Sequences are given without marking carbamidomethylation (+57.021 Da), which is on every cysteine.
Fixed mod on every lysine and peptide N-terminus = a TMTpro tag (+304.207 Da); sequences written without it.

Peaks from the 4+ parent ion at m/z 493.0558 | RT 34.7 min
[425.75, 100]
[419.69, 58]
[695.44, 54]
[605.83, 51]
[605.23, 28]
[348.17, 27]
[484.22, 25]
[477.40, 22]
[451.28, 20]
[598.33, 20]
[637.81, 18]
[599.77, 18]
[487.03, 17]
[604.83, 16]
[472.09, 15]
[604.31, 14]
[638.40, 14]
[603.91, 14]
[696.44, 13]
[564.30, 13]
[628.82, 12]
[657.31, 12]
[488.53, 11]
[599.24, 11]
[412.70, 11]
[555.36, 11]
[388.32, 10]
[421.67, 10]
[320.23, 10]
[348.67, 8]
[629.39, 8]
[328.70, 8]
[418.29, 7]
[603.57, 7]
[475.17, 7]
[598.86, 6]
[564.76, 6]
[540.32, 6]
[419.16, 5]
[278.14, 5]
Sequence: LHTGEKPFK - 80%; else IHTGEKPFK - 15%
The sequence fits with Ile and with Leu.
Observed mass: 1968.194 Da
Labelled peaks, assuming the first: b6+++ = 425.75 | y5+++ = 419.69 | y3 = 695.44 | y3++ or b4-H2O++ = 348.17 | y1 = 451.28 | y2 = 598.33 | b6++ = 637.81 | y3 isotope = 696.44 | y4++ = 564.30 | y5++ or b6-H2O++ = 628.82 | y6++ = 657.31 | b2 = 555.36 | b5++ = 421.67 | b3++ = 328.70 | b1 = 418.29 | b2++ = 278.14

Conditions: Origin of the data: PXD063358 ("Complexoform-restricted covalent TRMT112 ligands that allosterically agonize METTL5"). Organism of origin: Homo sapiens. The sample: strain: Ramos; material: cells; extract: streptavidin enrichment of probe-labelled proteins (protein-directed ABPP); method: TMT multiplex, MS3, Orbitrap; multiplexed conditions: DMSO or competitors FWG-1A, FWG-1B, FWG-2A, FWG-2B (50 µM, 3 h) followed by alkyne probes FWG-3A, FWG-3B, FWG-4A, FWG-4B (10 µM, 1 h); fraction: 10. Proteins were proteolysed with trypsin. Ions fragmented via CID. Expect fragment mass errors of up to 0.5 m/z.